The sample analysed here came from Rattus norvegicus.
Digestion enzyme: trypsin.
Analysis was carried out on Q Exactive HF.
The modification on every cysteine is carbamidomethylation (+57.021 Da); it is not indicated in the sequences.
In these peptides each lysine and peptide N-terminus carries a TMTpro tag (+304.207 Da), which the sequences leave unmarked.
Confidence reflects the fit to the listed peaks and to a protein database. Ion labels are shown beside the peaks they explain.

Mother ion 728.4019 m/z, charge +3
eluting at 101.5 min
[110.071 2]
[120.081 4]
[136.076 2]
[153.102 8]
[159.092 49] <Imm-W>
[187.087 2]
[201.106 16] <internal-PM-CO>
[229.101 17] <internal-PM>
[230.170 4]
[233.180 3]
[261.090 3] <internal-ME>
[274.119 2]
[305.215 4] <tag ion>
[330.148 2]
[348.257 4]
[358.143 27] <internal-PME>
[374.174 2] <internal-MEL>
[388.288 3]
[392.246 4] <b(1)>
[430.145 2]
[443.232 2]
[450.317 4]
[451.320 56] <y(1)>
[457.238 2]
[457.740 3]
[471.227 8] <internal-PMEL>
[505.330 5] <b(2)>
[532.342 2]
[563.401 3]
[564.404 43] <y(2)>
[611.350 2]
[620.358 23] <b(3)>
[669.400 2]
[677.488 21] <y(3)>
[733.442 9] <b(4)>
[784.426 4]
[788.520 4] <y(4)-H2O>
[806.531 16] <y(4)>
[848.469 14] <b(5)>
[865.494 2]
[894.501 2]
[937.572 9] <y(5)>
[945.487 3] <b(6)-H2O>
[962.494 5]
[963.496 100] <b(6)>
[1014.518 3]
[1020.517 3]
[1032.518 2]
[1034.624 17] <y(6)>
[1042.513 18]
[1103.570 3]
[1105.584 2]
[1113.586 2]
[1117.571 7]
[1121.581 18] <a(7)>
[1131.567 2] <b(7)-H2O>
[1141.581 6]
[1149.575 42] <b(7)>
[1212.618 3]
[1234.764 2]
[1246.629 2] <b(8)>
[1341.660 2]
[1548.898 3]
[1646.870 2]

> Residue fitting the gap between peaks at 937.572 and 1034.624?
The spacing comes out at 97.052. That corresponds to proline (P), residue mass 97.053.

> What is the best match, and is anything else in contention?
SLDLDDWPMELIK
Assignment confidence: 99%